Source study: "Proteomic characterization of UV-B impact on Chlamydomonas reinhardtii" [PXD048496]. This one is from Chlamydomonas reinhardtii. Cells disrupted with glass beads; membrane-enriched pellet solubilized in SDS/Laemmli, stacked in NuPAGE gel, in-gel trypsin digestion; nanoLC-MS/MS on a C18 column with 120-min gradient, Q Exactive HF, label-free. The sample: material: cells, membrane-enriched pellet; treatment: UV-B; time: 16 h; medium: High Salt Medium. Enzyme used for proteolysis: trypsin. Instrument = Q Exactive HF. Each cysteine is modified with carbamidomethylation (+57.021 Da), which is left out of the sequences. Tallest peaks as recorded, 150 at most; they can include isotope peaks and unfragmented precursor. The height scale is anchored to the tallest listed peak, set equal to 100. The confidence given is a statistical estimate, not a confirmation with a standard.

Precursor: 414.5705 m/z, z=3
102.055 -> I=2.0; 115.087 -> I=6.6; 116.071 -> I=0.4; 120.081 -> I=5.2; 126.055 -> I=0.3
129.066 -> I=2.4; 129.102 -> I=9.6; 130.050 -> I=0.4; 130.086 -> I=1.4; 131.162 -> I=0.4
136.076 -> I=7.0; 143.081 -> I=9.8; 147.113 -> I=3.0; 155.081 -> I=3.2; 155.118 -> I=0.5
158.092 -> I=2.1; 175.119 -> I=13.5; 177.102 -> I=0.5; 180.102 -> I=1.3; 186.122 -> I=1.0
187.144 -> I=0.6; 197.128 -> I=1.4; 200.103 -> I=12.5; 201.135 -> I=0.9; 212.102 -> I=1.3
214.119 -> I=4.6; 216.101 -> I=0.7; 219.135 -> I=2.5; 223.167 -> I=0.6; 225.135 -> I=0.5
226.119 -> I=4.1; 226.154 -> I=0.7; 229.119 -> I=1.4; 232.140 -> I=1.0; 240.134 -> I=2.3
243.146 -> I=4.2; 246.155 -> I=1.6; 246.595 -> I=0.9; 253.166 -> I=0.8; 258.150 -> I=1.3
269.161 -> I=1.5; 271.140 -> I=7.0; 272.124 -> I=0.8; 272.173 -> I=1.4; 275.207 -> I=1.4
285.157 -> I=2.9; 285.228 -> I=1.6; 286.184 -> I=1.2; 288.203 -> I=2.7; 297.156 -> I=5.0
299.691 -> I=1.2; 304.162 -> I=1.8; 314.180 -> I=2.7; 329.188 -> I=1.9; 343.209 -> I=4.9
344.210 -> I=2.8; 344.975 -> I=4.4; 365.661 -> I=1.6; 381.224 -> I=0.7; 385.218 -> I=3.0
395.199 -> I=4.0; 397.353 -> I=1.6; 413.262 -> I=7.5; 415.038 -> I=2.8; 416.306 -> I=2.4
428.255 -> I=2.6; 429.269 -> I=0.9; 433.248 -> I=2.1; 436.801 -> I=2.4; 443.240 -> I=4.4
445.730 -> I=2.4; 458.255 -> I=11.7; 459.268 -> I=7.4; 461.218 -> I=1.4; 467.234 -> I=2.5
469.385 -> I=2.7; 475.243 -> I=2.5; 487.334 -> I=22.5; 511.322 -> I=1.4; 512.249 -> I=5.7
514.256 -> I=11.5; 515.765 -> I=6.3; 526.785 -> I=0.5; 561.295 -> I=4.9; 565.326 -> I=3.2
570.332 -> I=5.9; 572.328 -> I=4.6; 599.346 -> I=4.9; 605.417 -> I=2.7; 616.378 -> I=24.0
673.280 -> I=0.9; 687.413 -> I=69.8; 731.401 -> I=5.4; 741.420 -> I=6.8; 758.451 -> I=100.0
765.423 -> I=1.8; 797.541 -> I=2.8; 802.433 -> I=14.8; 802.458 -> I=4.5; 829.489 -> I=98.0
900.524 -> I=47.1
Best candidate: AAGAAAAAAEALKR, 99%
Molecular formula: C52H92N18O17 | Precursor error: +0.7 ppm | Matched intensity: 66% | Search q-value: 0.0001 | Observed mass: 1240.690 Da
What each peak is:
102.055 E immonium
115.087 a2
129.066 internal AG
143.081 b2
158.092 y1-NH3
175.119 y1
200.103 b3
214.119 internal AAA
243.146 a4
271.140 b4
272.124 internal AAE
285.157 internal AAAA
286.184 y2-NH3
395.199 b6-H2O
487.334 y4
599.346 y5-NH3
616.378 y5
687.413 y6
741.420 y7-NH3
758.451 y7
829.489 y8
900.524 y9